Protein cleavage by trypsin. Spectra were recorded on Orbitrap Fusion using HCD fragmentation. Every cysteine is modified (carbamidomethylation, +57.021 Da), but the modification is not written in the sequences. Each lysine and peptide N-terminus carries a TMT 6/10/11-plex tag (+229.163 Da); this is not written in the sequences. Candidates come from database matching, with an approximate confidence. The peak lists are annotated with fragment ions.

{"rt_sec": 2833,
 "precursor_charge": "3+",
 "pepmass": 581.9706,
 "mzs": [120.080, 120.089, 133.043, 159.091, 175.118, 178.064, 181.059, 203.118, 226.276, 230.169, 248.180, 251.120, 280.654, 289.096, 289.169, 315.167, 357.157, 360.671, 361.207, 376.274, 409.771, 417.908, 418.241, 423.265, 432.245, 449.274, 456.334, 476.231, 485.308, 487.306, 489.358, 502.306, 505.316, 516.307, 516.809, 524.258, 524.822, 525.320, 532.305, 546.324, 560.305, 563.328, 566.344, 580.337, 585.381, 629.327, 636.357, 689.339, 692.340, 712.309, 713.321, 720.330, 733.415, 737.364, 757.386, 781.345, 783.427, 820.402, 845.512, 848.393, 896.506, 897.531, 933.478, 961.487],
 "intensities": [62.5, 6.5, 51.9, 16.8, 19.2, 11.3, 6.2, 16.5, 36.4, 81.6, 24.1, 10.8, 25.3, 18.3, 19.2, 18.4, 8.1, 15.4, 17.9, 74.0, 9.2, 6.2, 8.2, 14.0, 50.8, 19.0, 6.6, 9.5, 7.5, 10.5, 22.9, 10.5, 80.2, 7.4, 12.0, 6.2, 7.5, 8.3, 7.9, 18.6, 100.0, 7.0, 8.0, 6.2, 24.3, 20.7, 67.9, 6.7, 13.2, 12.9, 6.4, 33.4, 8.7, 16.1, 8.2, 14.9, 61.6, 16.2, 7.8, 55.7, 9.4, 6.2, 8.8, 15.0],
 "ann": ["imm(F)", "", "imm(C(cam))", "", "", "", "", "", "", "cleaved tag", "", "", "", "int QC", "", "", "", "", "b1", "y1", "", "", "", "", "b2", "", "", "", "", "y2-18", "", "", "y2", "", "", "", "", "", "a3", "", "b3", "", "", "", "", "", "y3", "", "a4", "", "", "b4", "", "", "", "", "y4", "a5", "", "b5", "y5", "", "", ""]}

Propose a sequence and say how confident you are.
1) MAQCQIFMEK [very high]